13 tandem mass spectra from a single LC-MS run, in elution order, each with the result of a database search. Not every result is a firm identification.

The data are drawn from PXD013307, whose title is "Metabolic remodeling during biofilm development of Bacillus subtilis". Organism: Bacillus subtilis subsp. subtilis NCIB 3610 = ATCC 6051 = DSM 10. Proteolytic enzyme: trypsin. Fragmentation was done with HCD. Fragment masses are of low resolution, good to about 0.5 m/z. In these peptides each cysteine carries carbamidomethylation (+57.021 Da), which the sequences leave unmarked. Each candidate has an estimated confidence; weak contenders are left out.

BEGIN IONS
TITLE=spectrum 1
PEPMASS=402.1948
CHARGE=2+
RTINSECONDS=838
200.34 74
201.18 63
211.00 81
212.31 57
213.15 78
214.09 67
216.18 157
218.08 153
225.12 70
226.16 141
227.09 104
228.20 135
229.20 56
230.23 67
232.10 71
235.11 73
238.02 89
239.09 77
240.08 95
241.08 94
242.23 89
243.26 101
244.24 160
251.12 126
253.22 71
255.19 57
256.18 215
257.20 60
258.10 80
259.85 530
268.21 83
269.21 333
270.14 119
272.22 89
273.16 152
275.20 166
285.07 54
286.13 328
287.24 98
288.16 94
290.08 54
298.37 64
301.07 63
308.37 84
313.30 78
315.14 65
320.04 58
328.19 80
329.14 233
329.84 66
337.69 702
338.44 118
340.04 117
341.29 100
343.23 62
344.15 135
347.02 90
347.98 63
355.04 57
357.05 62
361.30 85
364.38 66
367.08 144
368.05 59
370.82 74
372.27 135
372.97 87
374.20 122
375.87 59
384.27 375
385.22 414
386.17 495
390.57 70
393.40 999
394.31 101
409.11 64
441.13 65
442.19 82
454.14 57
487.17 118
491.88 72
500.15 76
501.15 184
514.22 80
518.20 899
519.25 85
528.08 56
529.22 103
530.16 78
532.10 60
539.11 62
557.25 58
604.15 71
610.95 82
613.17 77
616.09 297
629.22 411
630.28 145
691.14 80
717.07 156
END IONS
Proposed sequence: no peptide assigned

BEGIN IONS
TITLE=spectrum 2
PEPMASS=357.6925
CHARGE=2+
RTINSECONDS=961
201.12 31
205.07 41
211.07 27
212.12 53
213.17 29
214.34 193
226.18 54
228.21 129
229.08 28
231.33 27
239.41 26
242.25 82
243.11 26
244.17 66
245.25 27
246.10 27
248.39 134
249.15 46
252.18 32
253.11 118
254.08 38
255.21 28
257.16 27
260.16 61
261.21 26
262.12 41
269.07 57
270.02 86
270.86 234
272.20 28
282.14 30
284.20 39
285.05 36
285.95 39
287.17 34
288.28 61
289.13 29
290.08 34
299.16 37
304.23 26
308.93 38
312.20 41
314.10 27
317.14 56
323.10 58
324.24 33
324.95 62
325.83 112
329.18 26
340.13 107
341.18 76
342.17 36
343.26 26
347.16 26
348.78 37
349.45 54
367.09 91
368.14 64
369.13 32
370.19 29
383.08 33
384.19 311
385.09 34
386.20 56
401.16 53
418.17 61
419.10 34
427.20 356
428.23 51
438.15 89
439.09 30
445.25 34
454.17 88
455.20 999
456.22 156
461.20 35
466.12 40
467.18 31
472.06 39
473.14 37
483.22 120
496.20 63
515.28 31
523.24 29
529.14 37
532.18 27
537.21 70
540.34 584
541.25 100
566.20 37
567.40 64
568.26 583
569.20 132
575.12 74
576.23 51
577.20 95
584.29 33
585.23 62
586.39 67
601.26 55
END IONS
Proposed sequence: no confident match

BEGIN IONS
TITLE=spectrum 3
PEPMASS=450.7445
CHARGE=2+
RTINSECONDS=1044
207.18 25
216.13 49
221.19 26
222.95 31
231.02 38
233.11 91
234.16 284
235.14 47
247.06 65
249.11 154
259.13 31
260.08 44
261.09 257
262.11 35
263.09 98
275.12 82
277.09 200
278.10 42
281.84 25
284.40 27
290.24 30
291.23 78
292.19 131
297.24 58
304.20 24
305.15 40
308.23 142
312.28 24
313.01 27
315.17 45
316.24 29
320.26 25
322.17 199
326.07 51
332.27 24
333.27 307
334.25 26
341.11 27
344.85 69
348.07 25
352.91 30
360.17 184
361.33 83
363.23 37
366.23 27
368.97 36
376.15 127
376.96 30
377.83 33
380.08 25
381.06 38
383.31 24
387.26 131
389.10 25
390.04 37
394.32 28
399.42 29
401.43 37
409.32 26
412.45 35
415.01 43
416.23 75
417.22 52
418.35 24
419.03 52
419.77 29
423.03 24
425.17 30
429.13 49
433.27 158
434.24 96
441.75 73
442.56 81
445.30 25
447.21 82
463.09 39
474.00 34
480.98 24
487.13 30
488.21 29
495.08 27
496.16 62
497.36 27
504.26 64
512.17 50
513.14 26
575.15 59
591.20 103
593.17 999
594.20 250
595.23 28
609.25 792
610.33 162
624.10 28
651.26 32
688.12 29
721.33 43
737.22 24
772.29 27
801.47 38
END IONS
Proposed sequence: no reliable match

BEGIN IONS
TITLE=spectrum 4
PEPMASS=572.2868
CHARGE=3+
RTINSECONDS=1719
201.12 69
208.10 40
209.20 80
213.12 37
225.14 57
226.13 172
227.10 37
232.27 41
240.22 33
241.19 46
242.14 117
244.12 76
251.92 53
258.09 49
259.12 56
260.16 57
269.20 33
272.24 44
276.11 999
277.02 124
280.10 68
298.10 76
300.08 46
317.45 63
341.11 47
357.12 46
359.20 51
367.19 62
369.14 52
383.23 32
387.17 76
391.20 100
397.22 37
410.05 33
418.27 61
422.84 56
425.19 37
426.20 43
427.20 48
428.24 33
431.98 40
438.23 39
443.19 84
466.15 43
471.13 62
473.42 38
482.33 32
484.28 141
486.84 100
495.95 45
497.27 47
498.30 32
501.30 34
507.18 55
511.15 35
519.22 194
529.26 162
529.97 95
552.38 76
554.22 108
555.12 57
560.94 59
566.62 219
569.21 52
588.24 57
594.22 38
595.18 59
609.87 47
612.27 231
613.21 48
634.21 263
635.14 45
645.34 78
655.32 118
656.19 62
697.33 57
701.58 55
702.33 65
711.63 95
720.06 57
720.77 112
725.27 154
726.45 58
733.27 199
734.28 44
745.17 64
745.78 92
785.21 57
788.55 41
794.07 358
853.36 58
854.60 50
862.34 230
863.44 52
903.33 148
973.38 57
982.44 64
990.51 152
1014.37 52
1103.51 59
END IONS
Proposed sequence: no confident match

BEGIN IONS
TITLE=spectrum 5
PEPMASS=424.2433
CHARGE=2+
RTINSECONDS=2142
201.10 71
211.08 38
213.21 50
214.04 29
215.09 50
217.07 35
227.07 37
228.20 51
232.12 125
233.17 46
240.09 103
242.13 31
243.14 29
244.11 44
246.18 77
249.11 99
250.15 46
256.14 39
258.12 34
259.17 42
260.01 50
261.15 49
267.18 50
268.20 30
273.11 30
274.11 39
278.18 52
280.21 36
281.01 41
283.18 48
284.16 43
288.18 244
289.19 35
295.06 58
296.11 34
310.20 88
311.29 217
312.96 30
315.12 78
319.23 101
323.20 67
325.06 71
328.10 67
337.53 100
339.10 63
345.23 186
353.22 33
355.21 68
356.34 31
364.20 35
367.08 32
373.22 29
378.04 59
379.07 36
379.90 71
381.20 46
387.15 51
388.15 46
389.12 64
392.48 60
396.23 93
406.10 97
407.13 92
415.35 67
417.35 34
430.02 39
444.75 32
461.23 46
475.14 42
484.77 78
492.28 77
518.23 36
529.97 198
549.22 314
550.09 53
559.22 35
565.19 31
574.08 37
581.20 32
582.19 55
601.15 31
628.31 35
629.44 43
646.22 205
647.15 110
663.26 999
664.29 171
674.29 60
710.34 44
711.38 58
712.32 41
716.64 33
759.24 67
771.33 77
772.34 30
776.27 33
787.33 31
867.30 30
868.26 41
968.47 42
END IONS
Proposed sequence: ALNGFLGR (95%)
Monoisotopic mass: 846.4712 Da
Bonds covered: 5 of 7
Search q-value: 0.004
Source protein: Type II methyltransferase M2.BsuMI (ydiP, O34680)
Stretches of unproven order: A1-L2, G7-R8
Annotation: 215.09 (y2-NH3); 232.12 (y2); 339.10 (b4-NH3); 345.23 (y3); 492.28 (y4); 549.22 (y5); 550.09 (y5+i); 646.22 (y6-NH3); 647.15 (y6-NH3+i); 663.26 (y6); 664.29 (y6+i)

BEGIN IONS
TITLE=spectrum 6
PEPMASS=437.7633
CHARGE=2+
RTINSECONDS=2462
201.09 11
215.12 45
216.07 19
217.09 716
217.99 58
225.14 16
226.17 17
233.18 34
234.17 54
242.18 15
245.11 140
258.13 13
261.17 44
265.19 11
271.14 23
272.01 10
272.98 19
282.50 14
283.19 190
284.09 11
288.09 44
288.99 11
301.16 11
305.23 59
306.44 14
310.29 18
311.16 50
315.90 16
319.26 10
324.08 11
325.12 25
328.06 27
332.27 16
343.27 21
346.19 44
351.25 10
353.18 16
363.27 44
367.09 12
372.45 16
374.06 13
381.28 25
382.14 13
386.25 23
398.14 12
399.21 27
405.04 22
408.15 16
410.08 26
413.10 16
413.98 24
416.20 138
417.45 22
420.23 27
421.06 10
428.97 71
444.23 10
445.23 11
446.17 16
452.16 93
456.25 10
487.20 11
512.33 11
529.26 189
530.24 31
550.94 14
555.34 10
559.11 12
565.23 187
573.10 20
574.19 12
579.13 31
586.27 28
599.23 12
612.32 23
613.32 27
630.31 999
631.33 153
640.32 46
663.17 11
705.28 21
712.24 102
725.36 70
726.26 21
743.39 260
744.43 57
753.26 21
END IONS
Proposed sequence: MLTLQLR (75%)
Annotation: 217.09 (a2); 245.11 (b2); 271.14 (y2-NH3); 288.09 (y2); 328.06 (b3-H2O); 346.19 (b3); 399.21 (y3-NH3); 416.20 (y3); 529.26 (y4); 530.24 (y4+i); 612.32 (y5-H2O); 613.32 (y5-NH3); 630.31 (y5); 631.33 (y5+i); 725.36 (y6-H2O); 726.26 (y6-H2O+i); 743.39 (y6); 744.43 (y6+i)

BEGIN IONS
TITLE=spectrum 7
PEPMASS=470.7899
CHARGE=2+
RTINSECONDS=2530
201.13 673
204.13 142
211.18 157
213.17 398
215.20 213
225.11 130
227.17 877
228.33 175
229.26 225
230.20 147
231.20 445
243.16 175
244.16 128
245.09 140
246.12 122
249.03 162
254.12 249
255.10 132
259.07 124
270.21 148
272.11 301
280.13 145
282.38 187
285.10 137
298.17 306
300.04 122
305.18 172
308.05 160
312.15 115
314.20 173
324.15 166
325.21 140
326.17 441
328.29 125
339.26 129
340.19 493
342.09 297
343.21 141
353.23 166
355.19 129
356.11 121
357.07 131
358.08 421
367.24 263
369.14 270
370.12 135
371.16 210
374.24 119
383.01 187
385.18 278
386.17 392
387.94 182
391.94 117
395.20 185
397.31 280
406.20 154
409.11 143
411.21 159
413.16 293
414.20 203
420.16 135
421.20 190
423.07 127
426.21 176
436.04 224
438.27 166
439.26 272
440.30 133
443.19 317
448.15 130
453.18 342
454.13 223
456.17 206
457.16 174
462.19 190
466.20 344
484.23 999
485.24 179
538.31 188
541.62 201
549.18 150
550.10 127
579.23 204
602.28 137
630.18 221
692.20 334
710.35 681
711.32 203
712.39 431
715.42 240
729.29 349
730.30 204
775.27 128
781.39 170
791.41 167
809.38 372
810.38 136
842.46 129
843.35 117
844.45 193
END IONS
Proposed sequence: none found

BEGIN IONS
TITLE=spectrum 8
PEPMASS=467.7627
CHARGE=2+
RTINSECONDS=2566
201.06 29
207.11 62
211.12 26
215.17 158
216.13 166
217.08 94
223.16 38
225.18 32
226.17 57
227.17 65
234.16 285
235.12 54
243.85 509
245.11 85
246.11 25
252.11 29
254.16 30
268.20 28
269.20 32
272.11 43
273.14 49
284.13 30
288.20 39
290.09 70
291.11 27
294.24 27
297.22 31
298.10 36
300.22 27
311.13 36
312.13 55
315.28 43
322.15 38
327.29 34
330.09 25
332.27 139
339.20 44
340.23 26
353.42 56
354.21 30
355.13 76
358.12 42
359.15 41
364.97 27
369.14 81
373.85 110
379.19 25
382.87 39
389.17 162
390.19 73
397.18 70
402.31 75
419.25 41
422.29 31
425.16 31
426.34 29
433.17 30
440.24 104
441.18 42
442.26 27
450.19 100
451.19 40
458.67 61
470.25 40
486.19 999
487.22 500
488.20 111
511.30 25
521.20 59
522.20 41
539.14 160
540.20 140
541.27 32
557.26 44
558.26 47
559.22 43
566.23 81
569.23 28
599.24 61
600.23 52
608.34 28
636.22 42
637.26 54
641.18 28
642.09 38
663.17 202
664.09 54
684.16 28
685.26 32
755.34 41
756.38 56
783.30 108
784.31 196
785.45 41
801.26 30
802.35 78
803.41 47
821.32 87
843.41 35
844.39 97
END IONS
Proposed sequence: IGTPFMLR (80%)
Annotation: 243.85 (a3); 254.16 (b3-H2O); 272.11 (b3); 288.20 (y2); 332.27 (y5^2); 369.14 (b4); 373.85 (y6-H2O^2); 419.25 (y3); 566.23 (y4); 663.17 (y5); 664.09 (y5+i); 821.32 (y7)

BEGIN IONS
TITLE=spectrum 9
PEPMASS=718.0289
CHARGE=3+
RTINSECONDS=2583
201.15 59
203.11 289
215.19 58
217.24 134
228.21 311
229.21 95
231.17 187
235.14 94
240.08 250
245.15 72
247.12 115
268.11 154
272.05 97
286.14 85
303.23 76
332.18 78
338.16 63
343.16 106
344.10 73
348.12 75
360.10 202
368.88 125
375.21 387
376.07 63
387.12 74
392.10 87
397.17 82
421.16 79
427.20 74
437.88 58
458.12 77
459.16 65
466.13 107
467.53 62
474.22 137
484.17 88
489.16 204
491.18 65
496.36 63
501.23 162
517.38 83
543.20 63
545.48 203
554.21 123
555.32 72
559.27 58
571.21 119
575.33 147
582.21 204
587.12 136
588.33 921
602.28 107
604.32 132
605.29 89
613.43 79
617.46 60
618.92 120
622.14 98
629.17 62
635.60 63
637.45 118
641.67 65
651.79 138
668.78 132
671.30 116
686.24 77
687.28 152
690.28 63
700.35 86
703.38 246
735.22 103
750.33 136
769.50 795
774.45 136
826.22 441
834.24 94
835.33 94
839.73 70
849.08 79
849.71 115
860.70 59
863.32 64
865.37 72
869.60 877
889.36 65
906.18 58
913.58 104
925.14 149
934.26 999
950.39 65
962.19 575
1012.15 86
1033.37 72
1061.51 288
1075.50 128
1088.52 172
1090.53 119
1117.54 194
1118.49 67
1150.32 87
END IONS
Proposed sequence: EGVESLTYRPAFVDVEAGGR (98%)
Monoisotopic mass: 2151.0596 Da
Bonds covered: 12 of 19
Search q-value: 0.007
Source protein: Putative gamma-glutamylcyclotransferase YkqA (ykqA, P39759)
Stretches of unproven order: G2-V3, T7-Y8, P10-A11, F12-V13, A17-R20
Annotation: 245.15 (y5^2); 268.11 (b3-H2O); 286.14 (b3); 360.10 (y4); 397.17 (b4-H2O); 484.17 (b5-H2O); 489.16 (y5); 559.27 (y11^2); 588.33 (y6); 602.28 (b11^2); 637.45 (y12^2); 703.38 (y7); 769.50 (y14^2); 826.22 (y15^2); 869.60 (y16^2); 934.26 (y17^2); 1012.15 (y19^2); 1117.54 (y11); 1118.49 (y11+i)

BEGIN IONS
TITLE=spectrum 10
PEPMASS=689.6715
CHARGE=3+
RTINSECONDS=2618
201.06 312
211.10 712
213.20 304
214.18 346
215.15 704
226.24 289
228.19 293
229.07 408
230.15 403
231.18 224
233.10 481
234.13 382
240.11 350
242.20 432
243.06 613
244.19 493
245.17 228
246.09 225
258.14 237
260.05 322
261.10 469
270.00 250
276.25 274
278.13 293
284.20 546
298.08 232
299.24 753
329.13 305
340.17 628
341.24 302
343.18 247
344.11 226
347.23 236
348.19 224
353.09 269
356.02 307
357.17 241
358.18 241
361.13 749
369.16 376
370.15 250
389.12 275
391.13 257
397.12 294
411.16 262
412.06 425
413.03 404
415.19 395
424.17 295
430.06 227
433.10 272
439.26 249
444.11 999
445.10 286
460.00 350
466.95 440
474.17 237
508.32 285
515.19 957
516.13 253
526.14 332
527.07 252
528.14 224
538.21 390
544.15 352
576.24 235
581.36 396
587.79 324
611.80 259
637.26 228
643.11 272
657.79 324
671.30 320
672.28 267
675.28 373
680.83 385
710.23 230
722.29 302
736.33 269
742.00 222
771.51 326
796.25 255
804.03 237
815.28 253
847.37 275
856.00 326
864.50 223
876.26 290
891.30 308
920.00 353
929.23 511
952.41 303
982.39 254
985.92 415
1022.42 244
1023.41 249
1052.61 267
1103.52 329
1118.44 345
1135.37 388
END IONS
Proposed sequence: MNDVQLQWNDLEHPISK (90%)
Monoisotopic mass: 2065.9891 Da
Bonds covered: 6 of 16
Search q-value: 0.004
Source protein: Plipastatin synthase subunit D (ppsD, P94459)
Stretches of unproven order: M1-D3, V4-W8, N9-L11, I15-K17
Annotation: 228.19 (b2-H2O); 343.18 (b3-H2O); 347.23 (y3); 361.13 (b3); 444.11 (y4); 445.10 (y4+i); 508.32 (b8^2); 581.36 (y5); 710.23 (y6); 1052.61 (y9)

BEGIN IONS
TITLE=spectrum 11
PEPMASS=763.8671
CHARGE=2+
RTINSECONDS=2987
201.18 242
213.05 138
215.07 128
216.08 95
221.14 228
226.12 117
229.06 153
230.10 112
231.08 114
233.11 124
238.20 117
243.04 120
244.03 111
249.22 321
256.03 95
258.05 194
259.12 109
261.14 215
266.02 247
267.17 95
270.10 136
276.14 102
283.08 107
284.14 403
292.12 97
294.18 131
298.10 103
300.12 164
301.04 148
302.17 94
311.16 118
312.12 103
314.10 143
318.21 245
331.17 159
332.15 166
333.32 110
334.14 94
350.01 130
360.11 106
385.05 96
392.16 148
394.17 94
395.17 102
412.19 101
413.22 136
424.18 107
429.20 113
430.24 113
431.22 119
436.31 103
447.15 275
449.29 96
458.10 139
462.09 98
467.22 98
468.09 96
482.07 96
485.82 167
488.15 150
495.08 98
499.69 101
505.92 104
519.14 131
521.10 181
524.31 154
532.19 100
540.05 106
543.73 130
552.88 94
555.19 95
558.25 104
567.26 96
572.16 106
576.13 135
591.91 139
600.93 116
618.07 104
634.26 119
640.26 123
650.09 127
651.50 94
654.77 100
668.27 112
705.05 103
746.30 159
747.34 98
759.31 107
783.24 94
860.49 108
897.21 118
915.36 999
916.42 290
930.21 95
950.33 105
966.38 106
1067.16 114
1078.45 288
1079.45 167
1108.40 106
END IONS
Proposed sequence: no peptide assigned

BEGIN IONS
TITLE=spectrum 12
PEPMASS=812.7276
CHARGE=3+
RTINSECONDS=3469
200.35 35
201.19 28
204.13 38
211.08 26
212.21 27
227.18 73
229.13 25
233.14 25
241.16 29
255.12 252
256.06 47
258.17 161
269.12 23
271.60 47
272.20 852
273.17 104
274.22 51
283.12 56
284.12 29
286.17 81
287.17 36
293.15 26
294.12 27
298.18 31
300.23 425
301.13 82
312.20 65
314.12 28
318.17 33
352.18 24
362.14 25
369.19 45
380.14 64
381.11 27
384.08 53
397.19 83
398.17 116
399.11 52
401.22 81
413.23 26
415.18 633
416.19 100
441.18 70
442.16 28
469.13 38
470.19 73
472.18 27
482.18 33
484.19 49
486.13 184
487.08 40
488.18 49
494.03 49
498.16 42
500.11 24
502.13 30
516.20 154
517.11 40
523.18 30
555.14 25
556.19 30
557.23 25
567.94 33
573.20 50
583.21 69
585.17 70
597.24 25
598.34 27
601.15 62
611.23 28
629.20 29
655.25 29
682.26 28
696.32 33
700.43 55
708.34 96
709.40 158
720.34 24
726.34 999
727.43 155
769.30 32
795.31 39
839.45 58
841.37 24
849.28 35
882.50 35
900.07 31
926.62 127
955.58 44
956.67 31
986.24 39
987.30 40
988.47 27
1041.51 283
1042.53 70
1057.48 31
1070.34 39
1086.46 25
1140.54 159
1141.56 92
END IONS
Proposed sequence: unidentified

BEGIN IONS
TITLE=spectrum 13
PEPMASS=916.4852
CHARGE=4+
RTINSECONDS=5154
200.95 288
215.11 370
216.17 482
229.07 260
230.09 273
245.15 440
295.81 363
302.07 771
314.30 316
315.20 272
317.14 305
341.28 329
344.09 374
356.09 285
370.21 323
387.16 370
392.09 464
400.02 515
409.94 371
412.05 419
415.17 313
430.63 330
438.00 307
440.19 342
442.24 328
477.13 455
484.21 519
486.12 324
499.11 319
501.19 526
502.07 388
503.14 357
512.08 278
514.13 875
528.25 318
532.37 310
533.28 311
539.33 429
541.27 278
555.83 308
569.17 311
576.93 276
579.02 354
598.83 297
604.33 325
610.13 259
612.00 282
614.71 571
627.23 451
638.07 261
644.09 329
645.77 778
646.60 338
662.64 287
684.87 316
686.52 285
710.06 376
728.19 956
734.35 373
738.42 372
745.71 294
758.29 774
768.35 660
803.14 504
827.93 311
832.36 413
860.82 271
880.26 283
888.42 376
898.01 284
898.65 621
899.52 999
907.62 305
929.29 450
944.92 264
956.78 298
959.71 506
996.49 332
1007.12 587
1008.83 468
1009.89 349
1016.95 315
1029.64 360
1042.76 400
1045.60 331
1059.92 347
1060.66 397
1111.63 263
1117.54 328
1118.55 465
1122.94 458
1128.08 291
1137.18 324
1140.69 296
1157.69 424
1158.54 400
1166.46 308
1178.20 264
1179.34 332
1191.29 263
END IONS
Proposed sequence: no confident match